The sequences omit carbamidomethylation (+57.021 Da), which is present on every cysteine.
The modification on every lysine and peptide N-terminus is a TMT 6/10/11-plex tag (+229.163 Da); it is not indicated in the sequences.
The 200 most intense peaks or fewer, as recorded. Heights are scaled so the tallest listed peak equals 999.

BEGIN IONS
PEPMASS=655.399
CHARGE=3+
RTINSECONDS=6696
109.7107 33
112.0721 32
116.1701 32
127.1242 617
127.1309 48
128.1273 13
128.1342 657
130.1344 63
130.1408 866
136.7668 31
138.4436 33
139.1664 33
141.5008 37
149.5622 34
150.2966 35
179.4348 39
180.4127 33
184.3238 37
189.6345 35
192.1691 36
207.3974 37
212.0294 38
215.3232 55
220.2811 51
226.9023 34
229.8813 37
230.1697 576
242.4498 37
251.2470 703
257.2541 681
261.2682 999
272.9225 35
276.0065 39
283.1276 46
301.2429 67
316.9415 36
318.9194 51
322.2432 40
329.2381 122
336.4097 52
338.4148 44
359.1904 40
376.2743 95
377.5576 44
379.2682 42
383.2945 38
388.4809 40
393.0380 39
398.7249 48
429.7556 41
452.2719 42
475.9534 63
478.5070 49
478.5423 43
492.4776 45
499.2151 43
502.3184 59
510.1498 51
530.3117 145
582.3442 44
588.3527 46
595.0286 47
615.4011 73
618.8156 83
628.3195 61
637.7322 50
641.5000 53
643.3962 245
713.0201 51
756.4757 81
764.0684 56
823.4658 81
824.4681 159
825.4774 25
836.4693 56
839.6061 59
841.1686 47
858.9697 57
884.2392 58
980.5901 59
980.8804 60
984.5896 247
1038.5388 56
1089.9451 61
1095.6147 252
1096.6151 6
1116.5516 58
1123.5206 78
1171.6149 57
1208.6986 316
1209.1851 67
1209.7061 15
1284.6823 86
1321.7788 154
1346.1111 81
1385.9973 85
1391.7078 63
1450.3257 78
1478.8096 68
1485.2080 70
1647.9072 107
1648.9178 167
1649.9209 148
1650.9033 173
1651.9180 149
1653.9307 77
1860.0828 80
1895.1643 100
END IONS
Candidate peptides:
* VNSIILDSCKK (confidence 99%)
Mods: only the fixed ones; Elemental formula: C78[13C]12H157N18[15N]3O24S; Intensity explained: 40%; Bond coverage: 7 of 10; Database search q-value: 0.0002; Taxon: Mytilus galloprovincialis; Neutral mass: 1963.175 Da; Order taken from the database: N2-S3, S8-K10
Interpreted peaks:
130.14: reporter
128.13: reporter
127.12: reporter
230.17: tag ion
1208.70: y6
1095.61: y5
984.59: b7
643.40: b4
1321.78: y7
530.31: b3
329.24: b1
376.27: y1
756.48: b5
615.40: a4
301.24: a1
130.13: reporter
502.32: a3
980.59: y4
127.13: reporter
1209.71: y6 isotope
128.13: reporter
1096.62: y5 isotope

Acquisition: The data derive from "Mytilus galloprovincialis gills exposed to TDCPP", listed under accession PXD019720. Source species: Mytilus galloprovincialis. The sample: run type: fraction series; material: gills; mixed conditions: control, solvent control (acetone) and TDCPP 10 µg/L at 7 and 28 days; extract: high pH reversed-phase peptide fraction; fraction: fraction 7. Digestion: trypsin. Instrument | LTQ Orbitrap Elite.